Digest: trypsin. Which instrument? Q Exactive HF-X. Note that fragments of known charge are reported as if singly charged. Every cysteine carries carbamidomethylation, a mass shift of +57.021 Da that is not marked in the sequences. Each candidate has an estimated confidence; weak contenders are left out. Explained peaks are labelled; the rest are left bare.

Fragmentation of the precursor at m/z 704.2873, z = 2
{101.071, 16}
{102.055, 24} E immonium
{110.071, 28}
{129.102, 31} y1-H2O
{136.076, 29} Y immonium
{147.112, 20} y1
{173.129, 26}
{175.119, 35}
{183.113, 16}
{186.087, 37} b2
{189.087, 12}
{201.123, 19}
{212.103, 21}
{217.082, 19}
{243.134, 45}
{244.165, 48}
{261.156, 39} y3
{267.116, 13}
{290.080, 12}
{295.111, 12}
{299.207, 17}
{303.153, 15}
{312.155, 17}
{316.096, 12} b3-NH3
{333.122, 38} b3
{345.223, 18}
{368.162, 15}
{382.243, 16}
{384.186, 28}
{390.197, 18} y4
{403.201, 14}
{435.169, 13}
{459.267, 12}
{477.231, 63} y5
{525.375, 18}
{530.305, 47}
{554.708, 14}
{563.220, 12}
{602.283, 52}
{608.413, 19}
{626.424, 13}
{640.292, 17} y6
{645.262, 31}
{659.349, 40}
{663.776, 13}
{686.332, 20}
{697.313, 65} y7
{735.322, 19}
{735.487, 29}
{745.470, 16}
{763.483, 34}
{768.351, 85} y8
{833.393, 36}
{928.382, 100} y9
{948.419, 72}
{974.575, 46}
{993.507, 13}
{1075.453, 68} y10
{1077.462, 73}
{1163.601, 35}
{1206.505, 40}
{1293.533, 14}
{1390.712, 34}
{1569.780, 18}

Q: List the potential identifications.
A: ANM[+15.9949]FCAGYSEGGK
Chance of being right: 99%
Lower-ranked matches: none